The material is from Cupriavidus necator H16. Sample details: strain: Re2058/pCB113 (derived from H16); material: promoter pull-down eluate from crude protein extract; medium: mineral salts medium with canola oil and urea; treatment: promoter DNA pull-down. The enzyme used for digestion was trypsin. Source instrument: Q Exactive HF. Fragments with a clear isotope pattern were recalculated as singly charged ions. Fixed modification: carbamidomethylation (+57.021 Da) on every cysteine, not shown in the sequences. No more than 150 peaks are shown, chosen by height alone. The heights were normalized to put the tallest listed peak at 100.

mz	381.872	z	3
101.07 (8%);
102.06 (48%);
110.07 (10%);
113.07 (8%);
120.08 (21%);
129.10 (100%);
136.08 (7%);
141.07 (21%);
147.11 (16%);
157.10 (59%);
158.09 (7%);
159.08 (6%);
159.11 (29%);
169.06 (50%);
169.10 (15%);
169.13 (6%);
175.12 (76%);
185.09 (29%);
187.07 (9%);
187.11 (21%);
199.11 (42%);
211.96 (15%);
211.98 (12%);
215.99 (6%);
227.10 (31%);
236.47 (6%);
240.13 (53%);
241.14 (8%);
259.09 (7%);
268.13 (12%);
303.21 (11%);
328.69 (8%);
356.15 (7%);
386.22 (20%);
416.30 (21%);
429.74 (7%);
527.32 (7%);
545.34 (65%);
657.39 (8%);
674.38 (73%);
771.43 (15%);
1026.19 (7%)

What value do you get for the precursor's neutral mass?
Multiplying (m/z − 1.00728) by 3 gives a neutral mass of 1142.594 Da.

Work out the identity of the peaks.
102.06 = a1; 129.10 = int(GV-CO); 157.10 = int(GV); 158.09 = y1-NH3; 159.08 = a2; 159.11 = int(VS-CO); 169.06 = b2-H2O; 169.10 = int(VS-H2O); 175.12 = y1; 185.09 = int(SP); 187.07 = b2; 187.11 = int(VS); 199.11 = int(PE-CO); 227.10 = int(PE); 259.09 = int(EE); 268.13 = b3-H2O; 303.21 = y2; 328.69 = y5-H2O++; 356.15 = int(PEE); 386.22 = y6++; 416.30 = y3; 545.34 = y4; 674.38 = y5; 771.43 = y6

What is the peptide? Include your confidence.
EGVSPEELKR
Est. probability: 99%

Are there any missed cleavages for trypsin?
Yes, 1; the enzyme did not cut after K9.

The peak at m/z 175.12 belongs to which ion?
Identity of m/z 175.12: y1 - the last residue (R), charge 1+.

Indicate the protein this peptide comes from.
Insulinase family protein (H16_A0364, Q0KEQ6), residues 417 to 426.

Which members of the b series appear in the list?
b2.